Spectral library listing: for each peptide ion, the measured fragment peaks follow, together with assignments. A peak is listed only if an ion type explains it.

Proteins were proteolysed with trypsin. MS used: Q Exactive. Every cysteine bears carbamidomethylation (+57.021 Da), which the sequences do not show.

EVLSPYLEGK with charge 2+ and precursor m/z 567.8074
<pre>
• 84.045 — 56 <immonium E-H2O>
• 84.082 — 120 <immonium K-NH3>
• 86.097 — 842 <immonium L/I>
• 102.055 — 82 <a(1)+>
• 129.103 — 182 <y(1)-H2O+>
• 130.086 — 38 <y(1)-NH3+>
• 136.076 — 103 <immonium Y>
• 147.113 — 78 <y(1)+>
• 185.093 — 36 <internal SP>
• 201.124 — 739 <a(2)+>
• 204.134 — 165 <y(2)+>
• 211.108 — 89 <b(2)-H2O+>
• 229.119 — 228 <b(2)+>
• 233.129 — 135 <internal PY-CO>
• 243.134 — 34 <internal LE>
• 249.161 — 22 <internal YL-CO>
• 261.124 — 178 <internal PY>
• 277.156 — 22 <internal YL>
• 315.167 — 182 <y(3)-H2O+>
• 324.192 — 75 <b(3)-H2O+>
• 333.177 — 167 <y(3)+>
• 348.156 — 96 <internal SPY>
• 374.208 — 125 <internal PYL>
• 411.224 — 58 <b(4)-H2O+>
• 446.262 — 245 <y(4)+>
• 461.241 — 76 <internal LSPY>
• 503.251 — 175 <internal PYLE>
• 609.325 — 170 <y(5)+>
• 688.367 — 36 <y(6)-H2O+>
• 706.378 — 1000 <y(6)+>
• 793.411 — 376 <y(7)+>
• 906.495 — 234 <y(8)+>
</pre>
Confidence: very high

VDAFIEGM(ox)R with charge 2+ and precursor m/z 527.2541
<pre>
• 102.055 — 175 <immonium E>
• 104.053 — 104 <immonium M>
• 112.087 — 54 <immonium R-NH3>
• 120.081 — 914 <immonium F>
• 175.118 — 351 <y(1)+>
• 187.108 — 360 <a(2)+>
• 215.102 — 1000 <b(2)+>
• 258.148 — 52 <a(3)+>
• 286.140 — 359 <b(3)+>
• 315.175 — 600 <y(3)-CH4SO+>
• 334.139 — 71 <internal DAF>
• 379.174 — 81 <y(3)+>
• 444.218 — 438 <y(4)-CH4SO+>
• 508.218 — 329 <y(4)+>
• 557.302 — 638 <y(5)-CH4SO+>
• 621.299 — 124 <y(5)+>
• 704.373 — 449 <y(6)-CH4SO+>
• 768.365 — 99 <y(6)+>
• 775.403 — 743 <y(7)-CH4SO+>
• 839.400 — 111 <y(7)+>
• 890.427 — 499 <y(8)-CH4SO+>
</pre>
Confidence: very high